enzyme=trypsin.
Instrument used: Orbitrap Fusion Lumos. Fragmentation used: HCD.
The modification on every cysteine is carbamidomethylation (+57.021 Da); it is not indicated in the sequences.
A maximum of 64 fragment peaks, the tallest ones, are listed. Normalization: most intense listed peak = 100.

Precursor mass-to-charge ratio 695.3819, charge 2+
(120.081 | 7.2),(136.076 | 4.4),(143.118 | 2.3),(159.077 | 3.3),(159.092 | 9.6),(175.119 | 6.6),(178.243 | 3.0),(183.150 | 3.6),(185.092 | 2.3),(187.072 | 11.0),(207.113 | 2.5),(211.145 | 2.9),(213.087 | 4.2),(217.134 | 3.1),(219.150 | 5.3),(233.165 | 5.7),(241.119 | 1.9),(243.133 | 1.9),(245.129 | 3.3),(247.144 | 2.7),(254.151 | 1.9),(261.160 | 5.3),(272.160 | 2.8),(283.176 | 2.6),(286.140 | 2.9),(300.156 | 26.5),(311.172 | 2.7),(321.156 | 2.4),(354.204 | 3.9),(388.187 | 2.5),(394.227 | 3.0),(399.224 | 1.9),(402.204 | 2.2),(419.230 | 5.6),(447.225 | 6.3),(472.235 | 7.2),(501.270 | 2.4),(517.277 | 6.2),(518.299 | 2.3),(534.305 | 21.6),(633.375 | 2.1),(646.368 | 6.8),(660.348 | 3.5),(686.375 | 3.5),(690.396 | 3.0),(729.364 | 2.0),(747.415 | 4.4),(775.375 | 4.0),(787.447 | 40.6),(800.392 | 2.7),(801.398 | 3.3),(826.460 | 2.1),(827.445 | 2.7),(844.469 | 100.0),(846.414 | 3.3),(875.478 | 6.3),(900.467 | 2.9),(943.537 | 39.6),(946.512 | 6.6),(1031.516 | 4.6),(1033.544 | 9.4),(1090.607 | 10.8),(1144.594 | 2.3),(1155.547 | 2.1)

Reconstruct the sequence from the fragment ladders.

With a charge of 2+, the precursor at m/z 695.3819 amounts to 1388.749 Da as a neutral molecule.

From the C-terminus, the y series, with water plus one proton (19.018) as its origin:
y1 175.119: +156.101 = R
y ion 534.305: +359.186 = an unresolved gap
y ion 633.375: +99.070 = V
y ion 690.396: +57.021 = G
y ion 787.447: +97.051 = P
y ion 844.469: +57.022 = G
y ion 943.537: +99.068 = V
y ion 1090.607: +147.070 = F
From the final y ion to the whole peptide (MH+): 299.15 = a mass that would fit L/I + W

b ladder, starting at 1.007 for a proton, read from the N-terminus:
b ion 187.072: +186.065 = a mass that would fit W, or A + D, or E + G
b ion 300.156: +113.084 = L/I
b ion 447.225: +147.069 = F

These singly charged ions give only part of the sequence: (186.065 Da)LFVGPGV(359.186 Da)R. Leu and Ile weigh the same, so both are written L.

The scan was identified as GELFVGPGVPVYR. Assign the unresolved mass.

Gap 186.065 -> GE (186.064)
Gap 359.186 -> PVY (359.185)
The whole peptide comes to 1388.745 Da, against 1388.749 measured.

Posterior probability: 99%
Assignments:
ion	m/z
imm(F)	120.081
imm(Y)	136.076
a2	159.077
y1	175.119
b2	187.072
int. FV-CO	219.150
int. LF-CO	233.165
int. EL	243.133
int. FV	247.144
int. VGP	254.151
int. LF	261.160
a3	272.160
b3	300.156
int. VGPG	311.172
y2-NH3	321.156
y7^2	394.227
a4	419.230
b4	447.225
y4-NH3	517.277
y4	534.305
y5	633.375
parent-H2O^2	686.375
y6	690.396
y7	787.447
y8-NH3	827.445
y8	844.469
y9	943.537
y10	1090.607